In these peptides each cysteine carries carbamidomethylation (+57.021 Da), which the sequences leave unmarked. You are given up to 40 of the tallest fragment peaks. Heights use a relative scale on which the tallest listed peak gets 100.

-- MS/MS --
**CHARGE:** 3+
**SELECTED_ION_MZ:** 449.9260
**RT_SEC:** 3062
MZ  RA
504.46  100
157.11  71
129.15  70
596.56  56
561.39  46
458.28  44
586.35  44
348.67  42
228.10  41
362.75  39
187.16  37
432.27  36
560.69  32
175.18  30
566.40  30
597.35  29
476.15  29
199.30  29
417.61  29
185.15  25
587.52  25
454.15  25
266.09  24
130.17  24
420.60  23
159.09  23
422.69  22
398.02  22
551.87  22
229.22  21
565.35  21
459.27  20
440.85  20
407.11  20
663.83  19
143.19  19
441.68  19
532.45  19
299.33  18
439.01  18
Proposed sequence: [Carbamyl]-LALGGVAHKPWR (leaning, 80%)
Precursor neutral mass: 1346.756 Da
Assignments: 129.15 is a1 | 157.11 is b1 | 159.09 is immonium W | 175.18 is y1 | 228.10 is b2 | 398.02 is y6²⁺ or y11³⁺ | 458.28 is y3 | 504.46 is y9²⁺ | 560.69 is y10²⁺ | 586.35 is y4 | 596.56 is y11²⁺

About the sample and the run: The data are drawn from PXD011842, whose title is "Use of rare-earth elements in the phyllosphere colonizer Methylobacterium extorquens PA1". This sample is of Methylorubrum extorquens PA1 origin. Experimental condition: strain: PA1; material: bacterial cells; setting: in planta (Arabidopsis thaliana phyllosphere). Peptides were produced with trypsin as the protease. MS/MS on Orbitrap Fusion, fragmentation by HCD. MS2 resolution: low (0.5 m/z tolerance).